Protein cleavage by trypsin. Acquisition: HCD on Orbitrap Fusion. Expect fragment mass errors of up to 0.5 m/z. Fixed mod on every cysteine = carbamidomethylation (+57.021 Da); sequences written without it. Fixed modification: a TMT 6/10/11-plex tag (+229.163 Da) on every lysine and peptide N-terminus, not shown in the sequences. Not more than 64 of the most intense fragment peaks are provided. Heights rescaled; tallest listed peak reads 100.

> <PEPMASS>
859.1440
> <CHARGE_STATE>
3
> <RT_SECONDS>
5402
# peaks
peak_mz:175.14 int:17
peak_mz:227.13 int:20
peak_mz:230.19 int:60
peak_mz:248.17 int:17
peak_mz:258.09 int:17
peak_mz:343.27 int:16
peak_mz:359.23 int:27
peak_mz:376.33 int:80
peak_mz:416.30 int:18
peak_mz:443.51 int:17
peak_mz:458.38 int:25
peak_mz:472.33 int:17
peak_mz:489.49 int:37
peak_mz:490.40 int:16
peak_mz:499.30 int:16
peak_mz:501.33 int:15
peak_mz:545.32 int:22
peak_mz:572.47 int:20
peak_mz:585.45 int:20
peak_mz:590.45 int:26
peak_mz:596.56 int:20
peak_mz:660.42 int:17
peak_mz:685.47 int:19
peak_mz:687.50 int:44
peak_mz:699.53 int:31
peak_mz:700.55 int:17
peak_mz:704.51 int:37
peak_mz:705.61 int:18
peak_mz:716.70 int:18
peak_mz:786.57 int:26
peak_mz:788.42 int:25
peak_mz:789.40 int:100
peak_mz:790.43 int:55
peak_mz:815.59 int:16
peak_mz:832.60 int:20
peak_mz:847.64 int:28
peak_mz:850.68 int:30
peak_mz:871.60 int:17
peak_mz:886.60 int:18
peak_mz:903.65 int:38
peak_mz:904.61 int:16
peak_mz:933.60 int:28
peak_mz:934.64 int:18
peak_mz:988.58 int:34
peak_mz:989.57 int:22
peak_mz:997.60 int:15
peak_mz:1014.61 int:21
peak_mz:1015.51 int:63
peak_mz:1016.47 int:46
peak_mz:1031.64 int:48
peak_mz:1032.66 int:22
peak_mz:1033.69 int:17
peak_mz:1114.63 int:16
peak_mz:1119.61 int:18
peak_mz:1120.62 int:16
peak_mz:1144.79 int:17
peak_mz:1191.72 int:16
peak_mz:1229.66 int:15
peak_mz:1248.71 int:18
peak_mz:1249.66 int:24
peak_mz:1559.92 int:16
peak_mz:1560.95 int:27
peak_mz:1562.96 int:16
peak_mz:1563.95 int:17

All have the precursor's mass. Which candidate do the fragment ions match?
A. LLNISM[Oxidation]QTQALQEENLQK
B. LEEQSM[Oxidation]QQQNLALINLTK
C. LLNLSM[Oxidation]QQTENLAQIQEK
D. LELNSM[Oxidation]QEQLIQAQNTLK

LELNSM[Oxidation]QEQLIQAQNTLK, listed as D. Count of matched b and y ions: 4 for A, 7 for B, 3 for C and 16 for D.

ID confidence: 0.99
Peak labels:
343.27 → b1
376.33 → y1
472.33 → b2
489.49 → y2
490.40 → y2 M+1
572.47 → y3-H2O
585.45 → b3
590.45 → y3
687.50 → y4-NH3
699.53 → b4
700.55 → b4 M+1
704.51 → y4
705.61 → y4 M+1
716.70 → b10(2+)
786.57 → b5
815.59 → y5-NH3
832.60 → y5
886.60 → y6-NH3 or y13-H2O(2+)
903.65 → y6
904.61 → y6 M+1
933.60 → b6
934.64 → b6 M+1
1014.61 → y7-NH3
1031.64 → y7
1032.66 → y7 M+1
1144.79 → y8